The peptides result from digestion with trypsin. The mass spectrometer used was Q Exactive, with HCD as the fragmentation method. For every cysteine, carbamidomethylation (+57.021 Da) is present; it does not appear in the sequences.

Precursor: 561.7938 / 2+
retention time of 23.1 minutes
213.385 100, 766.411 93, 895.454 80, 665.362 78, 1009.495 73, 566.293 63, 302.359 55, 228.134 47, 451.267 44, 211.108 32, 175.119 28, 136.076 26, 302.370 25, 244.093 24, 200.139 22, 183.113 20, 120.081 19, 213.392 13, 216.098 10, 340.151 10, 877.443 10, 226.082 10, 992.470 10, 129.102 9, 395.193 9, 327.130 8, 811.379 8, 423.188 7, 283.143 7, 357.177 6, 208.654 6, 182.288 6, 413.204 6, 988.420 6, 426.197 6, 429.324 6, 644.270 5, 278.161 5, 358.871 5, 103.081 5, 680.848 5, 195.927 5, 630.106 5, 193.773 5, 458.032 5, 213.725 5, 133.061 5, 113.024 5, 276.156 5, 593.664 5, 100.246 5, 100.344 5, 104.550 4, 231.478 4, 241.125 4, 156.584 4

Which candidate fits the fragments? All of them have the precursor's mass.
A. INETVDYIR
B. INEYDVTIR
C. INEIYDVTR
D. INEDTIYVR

A.

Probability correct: 99%
Peak labels: 136.076 (immonium Y), 175.119 (y1), 200.139 (a2), 211.108 (b2-NH3), 216.098 (NE-CO internal), 226.082 (NE-H2O internal), 228.134 (b2), 244.093 (NE internal), 340.151 (b3-NH3), 357.177 (b3), 451.267 (y3), 566.293 (y4), 665.362 (y5), 766.411 (y6), 877.443 (y7-H2O), 895.454 (y7), 992.470 (y8-NH3), 1009.495 (y8)